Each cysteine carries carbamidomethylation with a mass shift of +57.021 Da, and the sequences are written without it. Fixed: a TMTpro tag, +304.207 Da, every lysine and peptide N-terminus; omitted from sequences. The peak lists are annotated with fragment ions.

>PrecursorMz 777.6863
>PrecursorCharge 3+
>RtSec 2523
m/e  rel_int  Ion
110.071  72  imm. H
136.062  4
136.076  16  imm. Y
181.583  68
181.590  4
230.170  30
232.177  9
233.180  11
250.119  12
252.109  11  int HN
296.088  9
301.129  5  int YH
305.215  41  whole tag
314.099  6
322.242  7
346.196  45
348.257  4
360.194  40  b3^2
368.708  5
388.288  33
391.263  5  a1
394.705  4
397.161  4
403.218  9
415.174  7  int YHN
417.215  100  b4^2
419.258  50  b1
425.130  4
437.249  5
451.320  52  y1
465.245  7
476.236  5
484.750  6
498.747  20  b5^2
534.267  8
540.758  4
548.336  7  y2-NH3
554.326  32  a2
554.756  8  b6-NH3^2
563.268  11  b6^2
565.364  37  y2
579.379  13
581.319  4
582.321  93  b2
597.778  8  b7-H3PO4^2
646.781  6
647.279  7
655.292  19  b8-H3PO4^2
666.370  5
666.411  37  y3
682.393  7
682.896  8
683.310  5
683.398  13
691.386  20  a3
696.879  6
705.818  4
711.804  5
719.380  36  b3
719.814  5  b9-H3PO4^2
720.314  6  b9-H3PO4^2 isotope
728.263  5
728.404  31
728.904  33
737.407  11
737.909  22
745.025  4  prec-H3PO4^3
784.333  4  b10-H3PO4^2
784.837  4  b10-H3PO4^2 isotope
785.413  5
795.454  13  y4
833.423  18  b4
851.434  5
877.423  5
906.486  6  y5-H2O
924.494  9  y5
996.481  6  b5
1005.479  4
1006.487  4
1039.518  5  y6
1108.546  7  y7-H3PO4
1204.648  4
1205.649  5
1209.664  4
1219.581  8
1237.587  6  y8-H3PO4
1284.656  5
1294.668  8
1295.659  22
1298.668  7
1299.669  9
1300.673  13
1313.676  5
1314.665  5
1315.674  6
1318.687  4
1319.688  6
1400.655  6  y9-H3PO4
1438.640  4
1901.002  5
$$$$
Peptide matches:
1. NYHNYES[+79.9663]DEETNK, probability 99%
Molecular formula: C84[13C]14H146N21[15N]4O38P
Backbone bonds with an ion: 12 of 12
Protein match: Pre-mRNA-processing ATP-dependent RNA helicase PRP5, putative (PF3D7_0508700, Q8I416)
Residues: 276-288
Precursor neutral mass: 2330.037 Da
Order not shown by the fragments: none

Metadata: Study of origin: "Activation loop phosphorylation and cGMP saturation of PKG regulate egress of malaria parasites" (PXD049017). Species: Plasmodium falciparum 3D7. Sample details: strain: 3D7; material: schizonts; treatment: compound 2 for 2 h then washout for 15 min; extract: phosphopeptides (SMOAC TiO2 and Fe-NTA), high pH reversed-phase fraction; tmt mix: PKG-GFP control, pkg T695A and pkg T695E lines (rapamycin treated), 3 biological x 2 technical replicates; fraction: 4. The proteins had been digested by trypsin. Precursors were fragmented using HCD; instrument: Orbitrap Eclipse.